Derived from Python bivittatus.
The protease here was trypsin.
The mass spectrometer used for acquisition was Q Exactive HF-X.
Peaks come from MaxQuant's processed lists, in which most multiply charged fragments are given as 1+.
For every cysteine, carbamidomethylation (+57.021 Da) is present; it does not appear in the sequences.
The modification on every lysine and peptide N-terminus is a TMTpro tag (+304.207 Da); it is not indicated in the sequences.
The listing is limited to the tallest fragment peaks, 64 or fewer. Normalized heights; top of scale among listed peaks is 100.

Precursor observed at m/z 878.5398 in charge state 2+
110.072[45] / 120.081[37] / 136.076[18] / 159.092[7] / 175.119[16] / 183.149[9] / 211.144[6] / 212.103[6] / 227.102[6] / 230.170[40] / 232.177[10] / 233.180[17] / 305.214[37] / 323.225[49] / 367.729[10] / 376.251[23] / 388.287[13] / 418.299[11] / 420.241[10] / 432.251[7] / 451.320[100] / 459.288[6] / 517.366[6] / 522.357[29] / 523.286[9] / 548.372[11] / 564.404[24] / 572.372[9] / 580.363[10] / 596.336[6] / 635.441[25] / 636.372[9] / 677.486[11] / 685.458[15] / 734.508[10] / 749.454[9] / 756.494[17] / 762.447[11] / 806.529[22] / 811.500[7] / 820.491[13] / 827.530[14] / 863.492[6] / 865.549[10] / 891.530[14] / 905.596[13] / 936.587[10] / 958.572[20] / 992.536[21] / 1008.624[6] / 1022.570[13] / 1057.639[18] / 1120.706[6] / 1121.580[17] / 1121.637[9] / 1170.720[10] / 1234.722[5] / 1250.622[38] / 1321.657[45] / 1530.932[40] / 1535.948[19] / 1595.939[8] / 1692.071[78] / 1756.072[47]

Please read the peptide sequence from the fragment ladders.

The neutral mass of the precursor (m/z 878.5398, 2+) is 1755.065 Da.

The y ions, taken from the C-terminus, build up from water plus a proton (19.018):
y1 451.320: +432.302 = K(+304.21)
y2 522.357: +71.037 = A
y3 635.441: +113.084 = L/I
y4 734.508: +99.067 = V
y5 865.549: +131.041 = M
y6 936.587: +71.038 = A
y8 1120.706: +184.119 = a gap that could be A + L/I
Interval from the last y ion to the full peptide (MH+): 635.37 = unidentified residues

b ladder, starting at 1.007 for a proton, read from the N-terminus:
b1 376.251: +375.244 = A with the terminal +304.21
b2 523.286: +147.035 = M(+15.99)
b3 636.372: +113.086 = L/I
b4 749.454: +113.082 = L/I
b5 820.491: +71.037 = A
b6 891.530: +71.039 = A
b7 1022.570: +131.040 = M
b8 1121.637: +99.067 = V
b9 1234.722: +113.085 = L/I
The gap from the last b ion to the whole peptide (MH+, less water) is 503.34, which corresponds to a gap that could be A + K(+304.21)

matched_peptide = AM(+15.99)LLAAMVLAK; calculated_mass = 1755.065 Da. The steps do not tell L from I, so the letters chosen there are not shown by the ladders.

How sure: 99%
Fragment ions: whole tag (305.214), b(1) (376.251), y(1) (451.320), b(2)-CH4SO (459.288), y(2) (522.357), b(2) (523.286), b(3)-CH4SO (572.372), y(3) (635.441), b(3) (636.372), b(4)-CH4SO (685.458), y(4) (734.508), b(4) (749.454), b(5)-CH4SO (756.494), b(5) (820.491), b(6)-CH4SO (827.530), y(5) (865.549), b(6) (891.530), y(6) (936.587), b(7)-CH4SO (958.572), b(7) (1022.570), b(8)-CH4SO (1057.639), y(8) (1120.706), b(8) (1121.637), b(9)-CH4SO (1170.720), b(9) (1234.722), precursor (1756.072)